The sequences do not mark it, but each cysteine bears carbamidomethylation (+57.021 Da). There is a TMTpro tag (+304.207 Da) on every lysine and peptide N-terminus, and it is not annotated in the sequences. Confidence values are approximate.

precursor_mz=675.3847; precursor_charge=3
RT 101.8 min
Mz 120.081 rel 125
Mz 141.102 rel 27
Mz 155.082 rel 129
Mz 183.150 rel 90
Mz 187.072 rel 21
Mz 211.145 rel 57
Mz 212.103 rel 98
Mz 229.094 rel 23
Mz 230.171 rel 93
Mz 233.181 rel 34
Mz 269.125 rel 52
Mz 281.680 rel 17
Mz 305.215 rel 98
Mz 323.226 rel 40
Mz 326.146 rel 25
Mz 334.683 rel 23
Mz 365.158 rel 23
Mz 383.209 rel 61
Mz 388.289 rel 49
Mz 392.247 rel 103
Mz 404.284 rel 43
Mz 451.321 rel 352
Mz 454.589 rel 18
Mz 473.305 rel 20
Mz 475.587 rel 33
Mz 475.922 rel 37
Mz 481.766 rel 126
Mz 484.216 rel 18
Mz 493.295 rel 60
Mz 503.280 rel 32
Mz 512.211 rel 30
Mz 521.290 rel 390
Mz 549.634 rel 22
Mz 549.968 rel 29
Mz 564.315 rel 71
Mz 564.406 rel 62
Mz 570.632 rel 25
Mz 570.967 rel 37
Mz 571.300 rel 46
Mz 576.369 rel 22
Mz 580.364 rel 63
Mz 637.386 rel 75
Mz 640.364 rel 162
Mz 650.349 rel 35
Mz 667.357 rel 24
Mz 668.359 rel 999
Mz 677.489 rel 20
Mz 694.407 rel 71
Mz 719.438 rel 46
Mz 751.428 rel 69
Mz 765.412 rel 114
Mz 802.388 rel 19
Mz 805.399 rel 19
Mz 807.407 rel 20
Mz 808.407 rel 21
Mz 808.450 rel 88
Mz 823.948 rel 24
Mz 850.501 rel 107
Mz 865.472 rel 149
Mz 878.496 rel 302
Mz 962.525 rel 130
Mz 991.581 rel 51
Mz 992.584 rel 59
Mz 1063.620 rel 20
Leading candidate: SEFPILAPGGGGGEK
Probability: 0.99
Next best: nothing close
PTMs: only the fixed ones; Backbone bonds with an ion: 14 of 14; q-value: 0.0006; From protein: A-kinase anchor protein 1, mitochondrial (Akap1, O88884); Protein positions: 220-234; Organism: Rattus norvegicus; Measured neutral mass: 2023.132 Da; Stretches of unproven order: none
Fragment annotation: 451.32 (y1+), 580.36 (y2+), 637.39 (y3+), 694.41 (y4+), 751.43 (y5+), 808.45 (y6+), 865.47 (y7+), 962.53 (y8+), 481.77 (y8++), 392.25 (b1+), 521.29 (b2+), 668.36 (b3+), 765.41 (b4+), 878.50 (b5+), 991.58 (b6+), 281.68 (y2-H2O++), 503.28 (b2-H2O+), 650.35 (b3-H2O+), 493.30 (a2+), 640.36 (a3+), 850.50 (a5+), 155.08 (int(PG)), 183.15 (int(PI-CO)), 187.07 (int(GE)), 211.15 (int(PI)), 212.10 (int(PGG)), 229.09 (int(GGGG)), 269.13 (int(PGGG)), 326.15 (int(PGGGG)), 120.08 (immonium F), 305.22 (tag ion), 992.58 (b6+ isotope)

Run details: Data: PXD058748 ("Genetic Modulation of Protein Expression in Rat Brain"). The origin of the sample is Rattus norvegicus. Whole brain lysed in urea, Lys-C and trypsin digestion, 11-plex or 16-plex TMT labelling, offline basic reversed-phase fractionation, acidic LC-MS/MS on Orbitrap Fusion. The enzyme used for digestion was trypsin. Tandem mass spectra were obtained on Orbitrap Fusion by means of HCD fragmentation.